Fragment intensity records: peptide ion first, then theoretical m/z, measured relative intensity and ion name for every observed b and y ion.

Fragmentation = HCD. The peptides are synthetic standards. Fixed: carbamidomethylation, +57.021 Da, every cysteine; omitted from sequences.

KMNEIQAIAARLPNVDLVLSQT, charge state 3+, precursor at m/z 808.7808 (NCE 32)
882.975, int 100.00 = b16^2
939.517, int 83.01 = b17^2
989.051, int 74.02 = b18^2
248.124, int 25.00 = y2
335.156, int 18.01 = y3
1045.593, int 18.01 = b19^2
815.408, int 12.00 = b7
670.379, int 11.00 = b12^2
825.461, int 11.00 = b15^2
616.312, int 10.00 = b5
448.240, int 9.00 = y4
775.927, int 9.00 = b14^2
120.066, int 8.00 = y1
613.837, int 8.00 = b11^2
744.371, int 7.00 = b6
928.492, int 7.00 = b8
1089.109, int 6.00 = b20^2
408.208, int 5.00 = b7^2
503.228, int 5.00 = b4
464.750, int 3.00 = b8^2
999.529, int 3.00 = b9
260.143, int 2.00 = b2
372.689, int 2.00 = b6^2
374.186, int 2.00 = b3
500.268, int 2.00 = b9^2
547.309, int 2.00 = y5
718.906, int 2.00 = b13^2
1070.566, int 2.00 = b10
1226.667, int 2.00 = b11
1339.751, int 2.00 = b12

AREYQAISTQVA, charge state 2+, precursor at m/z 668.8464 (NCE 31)
832.431, int 100.00 = b7
1148.569, int 64.99 = b10
719.347, int 62.99 = b6
648.310, int 37.99 = b5
416.719, int 32.01 = b7^2
919.463, int 30.00 = b8
189.123, int 27.00 = y2
360.177, int 23.00 = b6^2
1020.511, int 18.99 = b9
460.235, int 18.01 = b8^2
624.323, int 14.00 = b11^2
317.182, int 6.00 = y3
520.251, int 4.00 = b4
689.383, int 3.00 = y7
357.188, int 2.00 = b3
418.230, int 2.00 = y4
505.262, int 2.00 = y5
574.788, int 2.00 = b10^2
618.346, int 2.00 = y6

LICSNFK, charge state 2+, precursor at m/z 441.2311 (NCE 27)
655.287, int 100.00 = y5
768.371, int 20.00 = y6
227.175, int 11.00 = b2
495.256, int 10.00 = y4
384.689, int 6.00 = y6^2
294.181, int 3.00 = y2
328.147, int 3.00 = y5^2
408.224, int 3.00 = y3
147.113, int 2.00 = y1
387.206, int 1.00 = b3

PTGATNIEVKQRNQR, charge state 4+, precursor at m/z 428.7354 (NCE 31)
529.297, int 100.00 = y8^2
464.775, int 54.98 = y7^2
585.839, int 29.00 = y9^2
642.860, int 24.00 = y10^2
693.384, int 22.00 = y11^2
542.257, int 17.00 = b6
415.241, int 15.00 = y6^2
327.166, int 11.00 = b4
757.413, int 10.00 = y13^2
728.903, int 8.00 = y12^2
351.194, int 7.00 = y5^2
175.119, int 6.00 = y1
199.108, int 6.00 = b2
428.214, int 6.00 = b5
462.592, int 6.00 = y11^3
505.278, int 5.00 = y13^3
538.961, int 5.00 = y14^3
256.129, int 4.00 = b3
390.895, int 4.00 = y9^3
310.186, int 3.00 = y7^3
486.271, int 3.00 = y12^3
417.220, int 2.00 = y3
428.909, int 2.00 = y10^3
648.357, int 2.00 = b12^2
655.341, int 2.00 = b7
287.164, int 1.00 = y4^2
303.178, int 1.00 = y2

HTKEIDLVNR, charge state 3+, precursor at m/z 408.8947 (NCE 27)
388.230, int 100.00 = y3
616.341, int 89.99 = y5
501.314, int 85.99 = y4
289.162, int 41.99 = y2
362.685, int 33.01 = b6^2
724.362, int 18.01 = b6
175.119, int 16.00 = y1
305.171, int 15.00 = b5^2
496.251, int 15.00 = b4
419.227, int 12.00 = b7^2
609.336, int 11.00 = b5
729.425, int 11.00 = y6
239.114, int 10.00 = b2
544.309, int 10.00 = y9^2
858.468, int 10.00 = y7
248.629, int 8.00 = b4^2
251.161, int 5.00 = y4^2
837.446, int 5.00 = b7
367.209, int 4.00 = b3
493.785, int 4.00 = y8^2
194.619, int 2.00 = y3^2
468.761, int 2.00 = b8^2
525.783, int 1.00 = b9^2

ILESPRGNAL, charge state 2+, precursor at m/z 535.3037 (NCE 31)
843.432, int 100.00 = y8
714.389, int 35.01 = y7
956.516, int 29.00 = y9
227.175, int 22.00 = b2
627.357, int 15.00 = y6
132.102, int 4.00 = y1
938.505, int 4.00 = b9
356.218, int 3.00 = b3
478.762, int 1.00 = y9^2
867.468, int 1.00 = b8

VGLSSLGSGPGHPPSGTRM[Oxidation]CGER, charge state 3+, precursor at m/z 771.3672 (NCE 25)
878.386, int 100.00 = y17^2
632.282, int 70.61 = y11^2
806.359, int 29.42 = y15^2
849.875, int 23.54 = y16^2
934.928, int 23.54 = y18^2
1021.960, int 23.54 = y20^2
777.849, int 17.65 = y14^2
978.444, int 17.65 = y19^2
1049.537, int 17.65 = b12
444.245, int 5.88 = b5